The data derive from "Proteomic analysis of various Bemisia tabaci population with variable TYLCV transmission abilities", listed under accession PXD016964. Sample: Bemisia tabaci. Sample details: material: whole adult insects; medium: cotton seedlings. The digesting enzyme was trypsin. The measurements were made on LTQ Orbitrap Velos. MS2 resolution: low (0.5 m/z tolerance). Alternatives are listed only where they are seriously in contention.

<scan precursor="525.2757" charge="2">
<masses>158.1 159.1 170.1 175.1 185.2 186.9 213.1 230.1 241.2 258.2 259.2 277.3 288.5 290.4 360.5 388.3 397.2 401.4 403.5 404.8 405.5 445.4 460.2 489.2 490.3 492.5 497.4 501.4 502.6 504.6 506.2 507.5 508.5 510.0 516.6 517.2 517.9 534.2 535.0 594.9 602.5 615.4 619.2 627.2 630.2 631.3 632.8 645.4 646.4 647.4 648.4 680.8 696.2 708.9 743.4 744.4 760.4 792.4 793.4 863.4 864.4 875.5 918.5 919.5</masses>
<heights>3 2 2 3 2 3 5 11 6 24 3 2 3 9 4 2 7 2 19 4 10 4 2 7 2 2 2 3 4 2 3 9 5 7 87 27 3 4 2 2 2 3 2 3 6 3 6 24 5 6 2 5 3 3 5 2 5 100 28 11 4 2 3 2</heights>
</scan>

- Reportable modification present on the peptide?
  No, none.

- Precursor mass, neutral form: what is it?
  1048.537 Da. Working: subtract the proton mass 1.00728 from the m/z, then multiply by 2.

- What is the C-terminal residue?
  R, that is, arginine.

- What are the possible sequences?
  #1 WAFELLDR - 99%

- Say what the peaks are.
  158.1 is y1-17, 175.1 is y1, 230.1 is a2, 258.2 is b2, 290.4 is y2, 403.5 is y3, 405.5 is b3, 534.2 is b4, 535.0 is b4 isotope, 645.4 is y5, 646.4 is y5 isotope, 647.4 is b5, 648.4 is b5 isotope, 760.4 is b6, 792.4 is y6, 793.4 is y6 isotope, 863.4 is y7, 864.4 is y7 isotope, 875.5 is b7

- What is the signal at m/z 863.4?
  For m/z 863.4, the assignment is y7: the last 7 residues (AFELLDR), charge 1+.

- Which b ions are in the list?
  b2, b3, b4, b5, b6 and b7.

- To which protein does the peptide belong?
  Carboxypeptidase (BEMITA_LOCUS9766, A0A9P0AG74), residues 450 to 457 (not unique: other genes encoding it, 2).

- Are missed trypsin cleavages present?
  No missed sites.